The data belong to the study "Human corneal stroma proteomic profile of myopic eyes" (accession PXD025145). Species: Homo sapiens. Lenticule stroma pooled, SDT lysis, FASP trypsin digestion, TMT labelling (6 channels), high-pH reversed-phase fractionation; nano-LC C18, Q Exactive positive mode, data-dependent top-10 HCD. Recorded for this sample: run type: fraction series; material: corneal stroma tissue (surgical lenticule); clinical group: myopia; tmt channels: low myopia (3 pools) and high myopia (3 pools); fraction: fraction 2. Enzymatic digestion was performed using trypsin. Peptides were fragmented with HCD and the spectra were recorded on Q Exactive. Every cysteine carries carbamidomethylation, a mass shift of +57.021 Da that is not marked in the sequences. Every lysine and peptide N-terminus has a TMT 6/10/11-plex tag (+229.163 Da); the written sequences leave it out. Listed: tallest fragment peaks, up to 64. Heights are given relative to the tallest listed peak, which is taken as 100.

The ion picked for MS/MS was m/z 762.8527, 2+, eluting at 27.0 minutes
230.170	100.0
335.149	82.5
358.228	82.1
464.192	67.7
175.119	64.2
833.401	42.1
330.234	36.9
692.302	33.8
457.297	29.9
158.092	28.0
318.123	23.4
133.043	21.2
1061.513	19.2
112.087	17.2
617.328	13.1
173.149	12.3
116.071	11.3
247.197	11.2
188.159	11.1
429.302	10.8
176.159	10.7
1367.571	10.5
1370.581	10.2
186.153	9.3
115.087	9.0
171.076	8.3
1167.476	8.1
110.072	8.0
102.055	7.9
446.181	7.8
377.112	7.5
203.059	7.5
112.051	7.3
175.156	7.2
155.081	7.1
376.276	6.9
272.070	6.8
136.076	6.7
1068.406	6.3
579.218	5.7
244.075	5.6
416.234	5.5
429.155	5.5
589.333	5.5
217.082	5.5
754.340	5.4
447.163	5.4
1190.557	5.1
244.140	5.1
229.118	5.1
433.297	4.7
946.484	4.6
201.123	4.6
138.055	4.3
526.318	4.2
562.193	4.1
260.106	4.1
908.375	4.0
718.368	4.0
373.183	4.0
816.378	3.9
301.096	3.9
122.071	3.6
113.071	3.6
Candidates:
1. QVCTDIDECR 99%
PTMs: only the fixed ones
Theoretical neutral mass: 1523.6911 Da
Mass error: -0.2 ppm
Share of listed intensity explained: 79%
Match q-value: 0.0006
Observed mass: 1523.691 Da
Order taken from the database: none
Peak annotations:
175.119: y1 +R
335.149: y2 +C
464.192: y3 +E
579.218: y4 +D
692.302: y5 +I
908.375: y7 +TD
1068.406: y8 +C
1167.476: y9 +V
358.228: b1 +Q
457.297: b2 +V
617.328: b3 +C
718.368: b4 +T
833.401: b5 +D
946.484: b6 +I
1061.513: b7 +D
1190.557: b8 +E
158.092: y1-NH3
318.123: y2-NH3
446.181: y3-H2O
447.163: y3-NH3
562.193: y4-NH3
816.378: b5-NH3
330.234: a1
429.302: a2
589.333: a3
754.340: precursor-NH3++
201.123: int(DI-CO)
217.082: int(TD)
229.118: int(DI)
260.106: int(VC)
377.112: int(CTD)
102.055: imm(E)
112.087: imm(R-NH3)
133.043: imm(C(cam))
230.170: cleaved tag